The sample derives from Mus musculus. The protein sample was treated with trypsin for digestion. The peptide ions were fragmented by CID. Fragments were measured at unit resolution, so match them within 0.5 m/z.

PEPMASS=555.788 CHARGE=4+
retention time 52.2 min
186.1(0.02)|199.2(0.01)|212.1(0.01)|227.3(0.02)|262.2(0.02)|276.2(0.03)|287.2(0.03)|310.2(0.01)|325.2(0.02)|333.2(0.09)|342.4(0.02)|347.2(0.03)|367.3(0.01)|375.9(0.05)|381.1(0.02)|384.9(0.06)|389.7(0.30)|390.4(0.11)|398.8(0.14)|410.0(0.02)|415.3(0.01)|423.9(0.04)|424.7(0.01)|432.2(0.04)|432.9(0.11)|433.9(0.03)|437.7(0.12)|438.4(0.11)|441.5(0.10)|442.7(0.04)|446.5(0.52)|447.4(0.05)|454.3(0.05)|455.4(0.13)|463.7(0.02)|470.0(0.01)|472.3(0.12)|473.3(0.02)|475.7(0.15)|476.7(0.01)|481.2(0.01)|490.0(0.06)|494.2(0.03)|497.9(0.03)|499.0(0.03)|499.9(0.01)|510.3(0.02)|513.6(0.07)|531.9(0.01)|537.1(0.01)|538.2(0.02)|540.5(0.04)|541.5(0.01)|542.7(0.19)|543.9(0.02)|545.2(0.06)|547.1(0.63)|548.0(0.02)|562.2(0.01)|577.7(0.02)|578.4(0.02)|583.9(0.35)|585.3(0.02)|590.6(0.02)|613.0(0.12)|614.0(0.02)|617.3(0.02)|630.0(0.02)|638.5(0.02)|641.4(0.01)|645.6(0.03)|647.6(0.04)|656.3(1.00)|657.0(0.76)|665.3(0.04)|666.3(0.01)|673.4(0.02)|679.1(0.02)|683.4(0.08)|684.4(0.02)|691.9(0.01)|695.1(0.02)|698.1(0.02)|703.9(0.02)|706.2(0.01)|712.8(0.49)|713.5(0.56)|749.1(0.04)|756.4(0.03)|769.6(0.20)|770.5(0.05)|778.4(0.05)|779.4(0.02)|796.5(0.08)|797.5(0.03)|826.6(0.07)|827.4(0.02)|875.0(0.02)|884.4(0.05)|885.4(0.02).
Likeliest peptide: GKGAGTPNLISTEFSAELHYK [99%]
Modified residues: none
Cleavages seen: 6 of 20
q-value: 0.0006
Taxon: Mus musculus
Neutral mass: 2219.123 Da
Order not shown by the fragments: G1-T6, T12-K21
Ions assigned:
398.8  b9++
446.5  b10-H2O++
454.3  b6-H2O
455.4  b10++
472.3  b6
473.3  b6 iso1
475.7  y12+++
583.9  y15+++
613.0  y10++
656.3  y11++
665.3  b8-H2O
666.3  b8-H2O iso1
683.4  b8
684.4  b8 iso1
712.8  y12++
769.6  y13++
778.4  b9-H2O
779.4  b9-H2O iso1
796.5  b9
797.5  b9 iso1
826.6  y14++
875.0  y15++